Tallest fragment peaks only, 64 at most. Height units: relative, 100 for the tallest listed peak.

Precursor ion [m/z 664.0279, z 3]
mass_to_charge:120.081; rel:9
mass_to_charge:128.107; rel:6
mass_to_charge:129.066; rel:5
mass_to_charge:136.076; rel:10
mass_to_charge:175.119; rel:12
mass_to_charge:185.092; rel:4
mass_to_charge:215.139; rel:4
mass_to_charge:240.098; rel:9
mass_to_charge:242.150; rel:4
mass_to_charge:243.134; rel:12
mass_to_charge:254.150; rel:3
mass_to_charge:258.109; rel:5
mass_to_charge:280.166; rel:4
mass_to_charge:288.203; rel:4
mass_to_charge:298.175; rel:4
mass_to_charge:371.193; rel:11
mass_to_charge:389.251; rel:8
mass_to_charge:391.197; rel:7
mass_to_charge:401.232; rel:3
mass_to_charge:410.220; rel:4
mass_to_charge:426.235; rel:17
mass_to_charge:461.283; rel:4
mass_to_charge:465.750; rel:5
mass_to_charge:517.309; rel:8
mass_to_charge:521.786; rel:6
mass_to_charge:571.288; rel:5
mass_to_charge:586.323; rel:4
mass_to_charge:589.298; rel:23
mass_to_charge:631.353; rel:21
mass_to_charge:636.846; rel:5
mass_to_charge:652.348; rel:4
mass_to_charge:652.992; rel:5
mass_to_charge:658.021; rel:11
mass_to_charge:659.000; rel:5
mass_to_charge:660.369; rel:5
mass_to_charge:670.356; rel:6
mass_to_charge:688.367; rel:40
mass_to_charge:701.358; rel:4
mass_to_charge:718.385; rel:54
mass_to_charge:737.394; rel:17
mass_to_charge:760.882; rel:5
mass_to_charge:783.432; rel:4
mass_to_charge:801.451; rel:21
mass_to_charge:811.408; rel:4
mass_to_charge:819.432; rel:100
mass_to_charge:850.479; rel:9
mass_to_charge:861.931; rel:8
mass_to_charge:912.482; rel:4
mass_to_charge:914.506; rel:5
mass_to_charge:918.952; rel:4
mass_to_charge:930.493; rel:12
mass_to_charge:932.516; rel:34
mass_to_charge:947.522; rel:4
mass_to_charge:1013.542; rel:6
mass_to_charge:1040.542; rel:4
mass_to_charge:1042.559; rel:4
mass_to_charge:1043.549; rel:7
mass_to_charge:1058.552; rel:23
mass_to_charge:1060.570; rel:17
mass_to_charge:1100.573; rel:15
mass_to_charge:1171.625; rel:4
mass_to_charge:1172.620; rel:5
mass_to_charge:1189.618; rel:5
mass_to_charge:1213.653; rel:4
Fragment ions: 136.076 is Y immonium, 175.119 is y1, 185.092 is b2, 215.139 is int(LT), 240.098 is int(EQ-H2O), 242.150 is int(IQ), 243.134 is int(LE), 258.109 is int(EQ), 280.166 is b3-H2O, 288.203 is y2, 298.175 is b3, 371.193 is int(LEQ), 389.251 is y3, 391.197 is int(QYV), 410.220 is y7++, 426.235 is b4, 517.309 is y4, 521.786 is y9-H2O++, 571.288 is b5-H2O, 589.298 is b5, 631.353 is y5, 658.021 is prec-H2O+++, 660.369 is a6, 670.356 is b6-H2O, 688.367 is b6, 701.358 is y6-NH3, 718.385 is y6, 783.432 is b7-H2O, 801.451 is b7, 819.432 is y7, 912.482 is b8-H2O, 914.506 is y8-H2O, 930.493 is b8, 932.516 is y8, 1040.542 is b9-H2O, 1042.559 is y9-H2O, 1043.549 is y9-NH3, 1058.552 is b9, 1060.570 is y9, 1171.625 is b10, 1172.620 is b10 iso1, 1189.618 is y10
Assignment: PSIQYVLEQLTSNQTLR, 99%
Modifications: none; Formula: C87H144N24O29; Calculated monoisotopic mass: 1989.0531 Da; Precursor mass error: +4.4 ppm; Explained intensity: 81%; Bonds covered: 15 of 16; Species: Caenorhabditis elegans; Peptide ends: one end was not made by the enzyme

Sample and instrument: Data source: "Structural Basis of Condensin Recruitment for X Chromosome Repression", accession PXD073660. Taxonomy: Caenorhabditis elegans. The sample: treatment: BS3 cross-linking; dose: 0.5 mM BS3; extract: in-gel trypsin digest of cross-linked bands. Cleavage enzyme: trypsin. Instrument for these spectra: Orbitrap Ascend.